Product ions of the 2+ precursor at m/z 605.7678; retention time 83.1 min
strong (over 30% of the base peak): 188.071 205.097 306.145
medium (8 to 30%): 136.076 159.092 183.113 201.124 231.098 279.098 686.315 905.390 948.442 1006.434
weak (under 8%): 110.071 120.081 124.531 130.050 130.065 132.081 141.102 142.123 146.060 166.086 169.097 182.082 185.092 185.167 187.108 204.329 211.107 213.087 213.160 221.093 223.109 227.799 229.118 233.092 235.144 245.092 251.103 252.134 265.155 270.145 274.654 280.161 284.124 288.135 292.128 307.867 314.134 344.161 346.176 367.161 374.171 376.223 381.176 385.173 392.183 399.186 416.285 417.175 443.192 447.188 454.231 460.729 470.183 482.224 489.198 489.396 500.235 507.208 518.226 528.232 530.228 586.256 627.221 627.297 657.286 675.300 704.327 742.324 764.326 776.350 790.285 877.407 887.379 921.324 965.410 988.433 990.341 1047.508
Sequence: EVYDPATETW
Posterior probability: 0.99
Calculated mass: 1209.5190 Da
Cleavages seen: 7 of 9
Precursor neutral mass: 1209.521 Da
Stretches of unproven order: E1-V2, P5-A6
What each peak is: 136.076 = immonium Y, 159.092 = immonium W, 201.124 = a2, 205.097 = y1, 211.107 = b2-H2O, 229.118 = b2, 252.134 = internal PAT-H2O, 270.145 = internal PAT, 284.124 = internal DPA, 288.135 = y2-H2O, 306.145 = y2, 374.171 = b3-H2O, 385.173 = internal DPAT, 392.183 = b3, 399.186 = internal PATE, 417.175 = y3-H2O, 447.188 = internal YDPA, 489.198 = b4-H2O, 500.235 = internal PATET, 507.208 = b4, 518.226 = y4-H2O, 586.256 = b5-H2O, 657.286 = b6-H2O, 675.300 = b6, 686.315 = y6-H2O, 704.327 = y6, 776.350 = b7, 887.379 = b8-H2O, 905.390 = b8, 988.433 = b9-H2O, 1006.434 = b9

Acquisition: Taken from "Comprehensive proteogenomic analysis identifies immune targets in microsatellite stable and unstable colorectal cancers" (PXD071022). The sample material stems from Homo sapiens. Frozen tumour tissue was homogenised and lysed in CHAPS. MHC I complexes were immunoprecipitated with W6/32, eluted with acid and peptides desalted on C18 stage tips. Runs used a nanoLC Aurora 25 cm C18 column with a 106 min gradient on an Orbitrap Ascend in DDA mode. Conditions of this sample: material: primary tumor tissue (large intestine); clinical group: colorectal adenocarcinoma; extract: HLA class I peptides (W6/32 immunoprecipitation). No digest: the peptides were measured without adding a protease. Spectra were acquired on Orbitrap Ascend.